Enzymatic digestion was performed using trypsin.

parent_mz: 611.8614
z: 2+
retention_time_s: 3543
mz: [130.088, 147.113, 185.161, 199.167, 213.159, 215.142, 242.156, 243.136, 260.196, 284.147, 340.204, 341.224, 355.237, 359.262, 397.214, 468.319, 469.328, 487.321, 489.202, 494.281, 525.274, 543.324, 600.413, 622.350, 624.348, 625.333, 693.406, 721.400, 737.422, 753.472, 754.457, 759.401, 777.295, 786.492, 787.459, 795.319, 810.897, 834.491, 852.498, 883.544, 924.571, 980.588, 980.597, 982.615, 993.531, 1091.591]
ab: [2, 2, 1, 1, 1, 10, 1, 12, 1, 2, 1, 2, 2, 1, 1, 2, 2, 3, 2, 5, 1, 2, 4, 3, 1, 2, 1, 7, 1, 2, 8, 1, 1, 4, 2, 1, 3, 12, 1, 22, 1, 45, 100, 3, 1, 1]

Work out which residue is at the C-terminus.
Lysine (K)

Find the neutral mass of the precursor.
First m/z − 1.00728, then × 2: 1221.708 Da.

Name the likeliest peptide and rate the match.
#1 LEPPWIQVLK: very strong, 99%

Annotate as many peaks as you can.
y1 = 147.113 | y2 = 260.196 | y3 = 359.262 | y4 = 487.321 | y5 = 600.413 | y6 = 786.492 | y7 = 883.544 | y8 = 980.597 | b2 = 243.136 | y1-NH3 = 130.088 | a2 = 215.142 | int VL = 213.159 | int PPWI = 494.281

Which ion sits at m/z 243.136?
You are looking at b2 at m/z 243.136, which corresponds to the first 2 residues (LE), charge 1+.

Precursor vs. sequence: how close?
The error is -3.2 ppm relative to the theoretical m/z of 611.8633.